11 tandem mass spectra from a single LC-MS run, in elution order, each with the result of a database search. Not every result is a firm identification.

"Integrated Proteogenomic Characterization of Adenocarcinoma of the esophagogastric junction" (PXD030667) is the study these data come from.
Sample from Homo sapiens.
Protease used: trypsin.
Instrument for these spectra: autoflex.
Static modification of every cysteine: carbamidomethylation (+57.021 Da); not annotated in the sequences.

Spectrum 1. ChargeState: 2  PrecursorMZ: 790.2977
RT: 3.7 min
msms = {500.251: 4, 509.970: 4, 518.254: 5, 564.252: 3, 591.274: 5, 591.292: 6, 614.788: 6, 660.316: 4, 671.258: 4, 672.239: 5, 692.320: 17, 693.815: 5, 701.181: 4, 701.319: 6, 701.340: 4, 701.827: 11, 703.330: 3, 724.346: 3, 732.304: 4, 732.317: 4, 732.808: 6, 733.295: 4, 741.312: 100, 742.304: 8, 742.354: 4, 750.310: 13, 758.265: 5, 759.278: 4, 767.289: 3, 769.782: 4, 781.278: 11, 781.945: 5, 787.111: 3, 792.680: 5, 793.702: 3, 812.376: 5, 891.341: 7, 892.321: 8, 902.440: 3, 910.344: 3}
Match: RHSHS(ph)HS(ph)PMSTR
Probability correct: 60%
Other contenders: RHS(ph)HSHS(ph)PMSTR (25%)
Positional isomers that this scan does not fully resolve.
Fragment assignments for the first candidate:
- b(4)-H2O+, 500.251
- b(4)+, 518.254
- y(5)+, 591.292
- y(6)-H3PO4+, 660.316
- b(6)-H3PO4+, 724.346
- precursor-H3PO4++, 741.312
- b(7)-H3PO4+, 891.341

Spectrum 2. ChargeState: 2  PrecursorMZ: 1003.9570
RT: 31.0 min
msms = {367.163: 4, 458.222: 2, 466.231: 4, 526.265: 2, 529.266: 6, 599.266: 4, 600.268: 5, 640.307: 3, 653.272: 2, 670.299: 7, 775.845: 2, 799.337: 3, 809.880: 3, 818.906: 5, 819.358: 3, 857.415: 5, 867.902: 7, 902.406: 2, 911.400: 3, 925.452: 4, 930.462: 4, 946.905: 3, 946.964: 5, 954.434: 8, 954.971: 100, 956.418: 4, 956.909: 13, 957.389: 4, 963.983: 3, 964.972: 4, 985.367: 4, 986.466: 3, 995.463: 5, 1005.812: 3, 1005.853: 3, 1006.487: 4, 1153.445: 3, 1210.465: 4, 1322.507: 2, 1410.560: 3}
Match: SVSPSPSVLS(ph)EGRDEPQR
Probability correct: 60%
Other contenders: SVSPSPS(ph)VLSEGRDEPQR (20%)
Positional isomers that this scan does not fully resolve.
Fragment assignments for the first candidate:
- b(5)+, 458.222
- y(4)+, 529.266
- y(14)-H2O++, 809.880
- y(7)+, 857.415
- b(17)-H3PO4++, 867.902
- y(16)-NH3++, 902.406
- precursor-H3PO4++, 954.971
- y(8)+, 986.466
- precursor-NH3++, 995.463
- y(9)+, 1153.445

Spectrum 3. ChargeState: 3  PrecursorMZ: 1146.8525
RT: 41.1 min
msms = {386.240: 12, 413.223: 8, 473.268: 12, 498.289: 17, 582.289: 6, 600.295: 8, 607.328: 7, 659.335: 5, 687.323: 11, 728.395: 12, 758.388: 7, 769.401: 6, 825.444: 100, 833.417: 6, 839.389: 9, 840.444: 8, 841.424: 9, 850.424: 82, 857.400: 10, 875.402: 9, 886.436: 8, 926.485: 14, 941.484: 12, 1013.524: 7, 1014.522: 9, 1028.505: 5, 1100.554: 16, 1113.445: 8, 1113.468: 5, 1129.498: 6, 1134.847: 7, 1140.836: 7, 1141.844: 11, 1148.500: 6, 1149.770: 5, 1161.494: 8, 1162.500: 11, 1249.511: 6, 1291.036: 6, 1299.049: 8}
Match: VGIVEPSSATSGDS(ph)DDAAPSGSGTLSSTPPSASPAAK
Probability correct: 45%
Other contenders: VGIVEPSSATS(ph)GDSDDAAPSGSGTLSSTPPSASPAAK (25%); VGIVEPSSATSGDSDDAAPS(ph)GSGTLSSTPPSASPAAK (5%); VGIVEPSSATSGDSDDAAPSGS(ph)GTLSSTPPSASPAAK (5%)
Positional isomers that this scan does not fully resolve.
Fragment assignments for the first candidate:
- y(4)+, 386.240
- y(9)++, 413.223
- y(5)+, 473.268
- b(5)+, 498.289
- y(13)++, 607.328
- y(8)+, 728.395
- y(17)++, 758.388
- b(8)+, 769.401
- y(9)+, 825.444
- b(9)+, 840.444
- y(19)-H2O++, 841.424
- y(19)++, 850.424
- y(10)+, 926.485
- b(10)+, 941.484
- y(11)+, 1013.524
- y(12)+, 1100.554
- precursor-H2O+++, 1140.836
- y(27)++, 1249.511
- y(28)-H2O++, 1291.036

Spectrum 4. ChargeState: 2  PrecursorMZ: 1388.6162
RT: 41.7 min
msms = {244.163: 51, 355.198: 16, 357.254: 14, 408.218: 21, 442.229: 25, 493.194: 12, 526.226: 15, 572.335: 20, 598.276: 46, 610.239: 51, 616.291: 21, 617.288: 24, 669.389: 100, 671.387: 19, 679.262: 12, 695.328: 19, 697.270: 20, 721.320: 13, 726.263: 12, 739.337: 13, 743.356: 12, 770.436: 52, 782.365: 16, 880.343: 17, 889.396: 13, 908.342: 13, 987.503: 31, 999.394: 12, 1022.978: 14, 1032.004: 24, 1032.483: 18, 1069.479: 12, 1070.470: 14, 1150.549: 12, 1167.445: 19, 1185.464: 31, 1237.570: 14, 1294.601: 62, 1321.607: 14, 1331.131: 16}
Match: TASISSSPSEGT(ph)PTVGSYGCTPQSLPK
Probability correct: 30%
Other contenders: TASISSS(ph)PSEGTPTVGSYGCTPQSLPK (20%); TASISSSPS(ph)EGTPTVGSYGCTPQSLPK (20%); TASIS(ph)SSPSEGTPTVGSYGCTPQSLPK (5%)
Positional isomers that this scan does not fully resolve.
Fragment assignments for the first candidate:
- y(2)+, 244.163
- b(4)-H2O+, 355.198
- y(3)+, 357.254
- b(5)-H2O+, 442.229
- y(5)+, 572.335
- b(7)-H2O+, 616.291
- y(6)+, 669.389
- y(14)-NH3++, 739.337
- y(7)+, 770.436
- y(9)+, 987.503
- y(20)-H3PO4++, 1022.978
- y(10)+, 1150.549
- b(12)-H2O+, 1167.445
- b(12)+, 1185.464
- y(11)+, 1237.570
- y(12)+, 1294.601

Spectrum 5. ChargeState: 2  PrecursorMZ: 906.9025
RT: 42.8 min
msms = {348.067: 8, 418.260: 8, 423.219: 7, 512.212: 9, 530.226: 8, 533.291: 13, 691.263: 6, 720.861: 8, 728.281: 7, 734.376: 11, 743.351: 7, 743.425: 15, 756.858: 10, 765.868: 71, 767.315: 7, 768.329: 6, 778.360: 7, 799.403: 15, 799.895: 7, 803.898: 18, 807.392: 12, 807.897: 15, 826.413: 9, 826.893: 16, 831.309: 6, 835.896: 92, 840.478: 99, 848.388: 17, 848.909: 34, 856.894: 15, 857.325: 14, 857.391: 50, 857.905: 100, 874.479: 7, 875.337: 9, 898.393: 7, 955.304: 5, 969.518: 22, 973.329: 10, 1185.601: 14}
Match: TT(ph)PTM(ox)SEEPPLDLTGK
Probability correct: 85%
Other contenders: TTPT(ph)M(ox)SEEPPLDLTGK (5%)
Positional isomers that this scan does not fully resolve.
Fragment assignments for the first candidate:
- y(4)+, 418.260
- internal PPLD, 423.219
- b(5)-H3PO4+, 530.226
- y(5)+, 533.291
- y(7)+, 743.425
- y(14)-H2O++, 756.858
- y(14)++, 765.868
- y(15)-H3PO4++, 807.392
- y(15)-H3PO4++ isotope, 807.897
- y(8)+, 840.478
- precursor-H3PO4++, 857.905
- b(8)-H3PO4+, 875.337
- precursor-NH3++, 898.393
- b(8)-H2O+, 955.304
- y(9)+, 969.518
- b(8)+, 973.329
- y(11)+, 1185.601

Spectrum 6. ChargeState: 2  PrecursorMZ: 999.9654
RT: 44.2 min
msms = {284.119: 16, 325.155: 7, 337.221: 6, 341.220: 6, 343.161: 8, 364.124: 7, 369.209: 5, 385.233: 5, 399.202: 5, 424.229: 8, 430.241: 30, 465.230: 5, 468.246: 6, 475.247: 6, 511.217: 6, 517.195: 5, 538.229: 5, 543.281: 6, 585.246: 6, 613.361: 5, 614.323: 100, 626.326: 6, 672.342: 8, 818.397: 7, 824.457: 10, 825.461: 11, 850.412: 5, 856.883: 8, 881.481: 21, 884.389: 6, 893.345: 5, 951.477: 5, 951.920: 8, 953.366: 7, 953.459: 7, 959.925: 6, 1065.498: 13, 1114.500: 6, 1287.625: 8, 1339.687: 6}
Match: ISSVSSQFS(ph)DGPIPSPSAR
Probability correct: 20%
Other contenders: ISSVSS(ph)QFSDGPIPSPSAR (15%); ISSVS(ph)SQFSDGPIPSPSAR (10%); ISS(ph)VSSQFSDGPIPSPSAR (5%)
Positional isomers that this scan does not fully resolve.
Fragment assignments for the first candidate:
- internal SPSA, 343.161
- b(4)-H2O+, 369.209
- y(4)+, 430.241
- b(6)-H2O+, 543.281
- y(6)+, 614.323
- b(8)-H2O+, 818.397
- y(8)+, 824.457
- y(9)+, 881.481
- b(13)-H3PO4+, 1287.625

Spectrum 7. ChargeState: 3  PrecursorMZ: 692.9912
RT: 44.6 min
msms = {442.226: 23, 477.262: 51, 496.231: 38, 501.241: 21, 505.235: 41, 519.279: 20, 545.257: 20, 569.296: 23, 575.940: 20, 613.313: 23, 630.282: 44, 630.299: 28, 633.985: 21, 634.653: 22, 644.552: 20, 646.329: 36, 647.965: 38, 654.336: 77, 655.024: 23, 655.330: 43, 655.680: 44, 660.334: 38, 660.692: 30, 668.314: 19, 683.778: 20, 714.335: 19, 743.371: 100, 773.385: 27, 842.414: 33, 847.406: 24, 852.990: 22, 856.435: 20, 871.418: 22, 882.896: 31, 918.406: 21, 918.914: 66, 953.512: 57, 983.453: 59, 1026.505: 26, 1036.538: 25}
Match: LQAYHTQTT(ph)PLIEYYR
Probability correct: 80%
Other contenders: LQAYHTQT(ph)TPLIEYYR (20%)
Positional isomers that this scan does not fully resolve.
Fragment assignments for the first candidate:
- y(7)++, 477.262
- y(3)+, 501.241
- internal LIEY, 519.279
- y(9)-H3PO4++, 569.296
- b(5)+, 613.313
- y(4)+, 630.282
- precursor-H3PO4+++, 660.334
- y(5)+, 743.371
- b(7)+, 842.414
- y(13)++, 882.896
- y(14)++, 918.406
- y(7)+, 953.512
- b(9)-H3PO4+, 1026.505
- y(8)-H3PO4+, 1036.538

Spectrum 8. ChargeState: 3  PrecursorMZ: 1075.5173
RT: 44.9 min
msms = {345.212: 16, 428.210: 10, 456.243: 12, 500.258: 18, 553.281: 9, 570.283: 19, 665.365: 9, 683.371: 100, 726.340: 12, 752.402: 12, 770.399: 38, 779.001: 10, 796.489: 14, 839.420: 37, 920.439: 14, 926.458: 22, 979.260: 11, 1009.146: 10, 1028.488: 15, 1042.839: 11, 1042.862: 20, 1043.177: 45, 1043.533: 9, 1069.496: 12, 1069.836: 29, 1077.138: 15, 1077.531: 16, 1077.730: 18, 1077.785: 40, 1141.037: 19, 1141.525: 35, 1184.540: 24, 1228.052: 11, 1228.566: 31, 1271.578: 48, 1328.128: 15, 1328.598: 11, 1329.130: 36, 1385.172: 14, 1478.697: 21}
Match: GAAAADLLSSSPESQHGGTQS(ph)PGGGQPLLQPTK
Probability correct: 85%
Other contenders: GAAAADLLSSSPESQHGGT(ph)QSPGGGQPLLQPTK (5%)
Positional isomers that this scan does not fully resolve.
Fragment assignments for the first candidate:
- y(3)+, 345.212
- y(4)-NH3+, 456.243
- b(7)+, 570.283
- b(8)-H2O+, 665.365
- b(8)+, 683.371
- b(9)-H2O+, 752.402
- b(9)+, 770.399
- y(7)+, 796.489
- b(10)-H2O+, 839.420
- y(18)++, 920.439
- b(11)-H2O+, 926.458
- y(30)+++, 1009.146
- precursor-H3PO4+++, 1042.862
- y(21)-H3PO4++, 1043.533
- precursor-H2O+++, 1069.496
- precursor-NH3+++, 1069.836
- y(22)++, 1141.037
- y(23)++, 1184.540
- y(24)++, 1228.052
- y(25)++, 1271.578
- y(26)++, 1328.128

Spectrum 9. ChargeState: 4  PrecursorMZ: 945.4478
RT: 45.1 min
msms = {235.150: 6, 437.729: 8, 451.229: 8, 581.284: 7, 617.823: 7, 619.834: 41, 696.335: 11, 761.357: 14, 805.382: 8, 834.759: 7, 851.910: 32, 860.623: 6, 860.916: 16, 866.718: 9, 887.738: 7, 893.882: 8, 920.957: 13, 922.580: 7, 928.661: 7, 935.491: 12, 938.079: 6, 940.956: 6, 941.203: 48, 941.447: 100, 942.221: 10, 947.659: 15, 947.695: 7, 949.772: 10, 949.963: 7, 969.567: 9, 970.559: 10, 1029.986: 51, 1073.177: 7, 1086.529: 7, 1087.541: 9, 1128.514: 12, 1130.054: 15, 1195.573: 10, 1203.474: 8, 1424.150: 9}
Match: QAAKPPDLNPETEESIPSRSS(ph)PEGPDPPVLTEVSK
Probability correct: 35%
Other contenders: QAAKPPDLNPETEESIPSRSSPEGPDPPVLTEVS(ph)K (10%); QAAKPPDLNPETEESIPSRS(ph)SPEGPDPPVLTEVSK (10%)
Positional isomers that this scan does not fully resolve.
Fragment assignments for the first candidate:
- y(12)++, 619.834
- b(13)++, 696.335
- b(16)-H2O++, 851.910
- b(16)++, 860.916
- b(24)+++, 866.718
- precursor-H3PO4++++, 920.957
- b(9)+, 935.491
- precursor-H2O++++, 940.956
- precursor-NH3++++, 941.203
- precursor-NH3++++ isotope, 941.447
- y(9)+, 969.567
- y(19)++, 1029.986
- y(20)++, 1086.529
- y(21)++, 1130.054

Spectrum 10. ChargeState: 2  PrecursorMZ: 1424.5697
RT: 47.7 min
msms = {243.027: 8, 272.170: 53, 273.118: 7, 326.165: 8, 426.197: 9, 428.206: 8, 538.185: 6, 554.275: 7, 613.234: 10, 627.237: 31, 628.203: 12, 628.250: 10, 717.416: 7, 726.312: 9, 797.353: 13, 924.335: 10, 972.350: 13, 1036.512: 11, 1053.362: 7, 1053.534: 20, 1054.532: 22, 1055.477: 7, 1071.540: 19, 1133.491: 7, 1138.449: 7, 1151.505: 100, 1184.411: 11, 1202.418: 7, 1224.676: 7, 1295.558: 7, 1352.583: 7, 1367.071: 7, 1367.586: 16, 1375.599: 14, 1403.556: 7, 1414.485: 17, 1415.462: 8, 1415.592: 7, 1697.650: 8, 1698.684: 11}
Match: (pyro)-QENSNACHEMDDIAVPQEALSSS(ph)PR
Probability correct: 85%
Fragment assignments:
- y(2)+, 272.170
- internal SNA, 273.118
- internal PQEA, 426.197
- b(5)-H2O+, 538.185
- y(5)+, 613.234
- b(6)+, 627.237
- y(6)+, 726.312
- y(7)+, 797.353
- b(8)+, 924.335
- b(9)+, 1053.362
- y(10)-H3PO4+, 1053.534
- y(10)-H3PO4+ isotope, 1054.532
- y(10)-H2O+, 1133.491
- y(10)+, 1151.505
- b(10)+, 1184.411
- y(23)-H2O++, 1295.558
- precursor-H3PO4++, 1375.599
- b(12)+, 1414.485
- precursor-H2O++, 1415.592
- b(15)+, 1697.650

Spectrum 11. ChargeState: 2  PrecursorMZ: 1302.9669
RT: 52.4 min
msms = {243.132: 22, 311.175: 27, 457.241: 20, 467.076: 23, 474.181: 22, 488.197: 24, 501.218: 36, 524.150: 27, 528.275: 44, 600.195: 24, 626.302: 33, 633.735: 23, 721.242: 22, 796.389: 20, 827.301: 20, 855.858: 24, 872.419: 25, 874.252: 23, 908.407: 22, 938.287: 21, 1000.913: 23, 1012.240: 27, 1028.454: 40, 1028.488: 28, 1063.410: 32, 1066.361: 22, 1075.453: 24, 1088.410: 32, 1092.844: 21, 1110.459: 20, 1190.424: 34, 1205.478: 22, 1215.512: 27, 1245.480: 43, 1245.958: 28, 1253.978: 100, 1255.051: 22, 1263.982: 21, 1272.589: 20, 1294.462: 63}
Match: ECDHS(ph)QTDS(ph)LEDEEIEAFYK
Probability correct: 35%
Other contenders: ECDHS(ph)QT(ph)DSLEDEEIEAFYK (10%); ECDHSQT(ph)DS(ph)LEDEEIEAFYK (10%)
Positional isomers that this scan does not fully resolve.
Fragment assignments for the first candidate:
- y(3)+, 457.241
- internal EEIE, 501.218
- b(4)-H2O+, 524.150
- y(4)+, 528.275
- b(7)+, 938.287
- y(8)+, 1028.488
- b(17)-NH3++, 1066.361
- precursor-H3PO4++, 1253.978
- precursor-NH3++, 1294.462